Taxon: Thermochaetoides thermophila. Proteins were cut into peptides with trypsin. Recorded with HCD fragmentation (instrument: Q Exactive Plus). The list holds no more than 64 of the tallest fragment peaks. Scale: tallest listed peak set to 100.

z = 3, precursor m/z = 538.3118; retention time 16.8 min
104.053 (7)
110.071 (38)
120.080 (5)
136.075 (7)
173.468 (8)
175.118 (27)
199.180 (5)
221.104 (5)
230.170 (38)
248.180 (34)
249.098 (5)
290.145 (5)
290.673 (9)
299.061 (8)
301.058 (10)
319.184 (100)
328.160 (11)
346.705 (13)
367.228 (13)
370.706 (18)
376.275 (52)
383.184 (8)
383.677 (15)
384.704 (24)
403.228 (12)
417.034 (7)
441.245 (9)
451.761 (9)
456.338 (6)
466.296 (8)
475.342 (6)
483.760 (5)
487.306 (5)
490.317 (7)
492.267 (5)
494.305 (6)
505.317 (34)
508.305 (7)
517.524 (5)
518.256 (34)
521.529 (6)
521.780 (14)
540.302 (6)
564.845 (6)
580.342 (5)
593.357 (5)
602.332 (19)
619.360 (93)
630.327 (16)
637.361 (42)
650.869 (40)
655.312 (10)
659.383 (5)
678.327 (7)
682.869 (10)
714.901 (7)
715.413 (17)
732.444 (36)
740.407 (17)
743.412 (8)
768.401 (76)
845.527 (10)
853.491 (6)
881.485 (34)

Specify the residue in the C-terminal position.
K (lysine).

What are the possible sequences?
(tmt)-HVNGMLLNEK(tmt) (99%)

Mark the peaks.
104.053 -> immonium M, 110.071 -> immonium H, 230.170 -> tag ion, 290.673 -> b3^2, 319.184 -> b4^2, 367.228 -> b1, 376.275 -> y1, 384.704 -> b5^2, 441.245 -> b6^2, 466.296 -> b2, 487.306 -> y2-H2O, 505.317 -> y2, 580.342 -> b3, 602.332 -> y3-NH3, 619.360 -> y3, 637.361 -> b4, 715.413 -> y4-NH3, 732.444 -> y4, 740.407 -> a5, 768.401 -> b5, 845.527 -> y5, 853.491 -> a6, 881.485 -> b6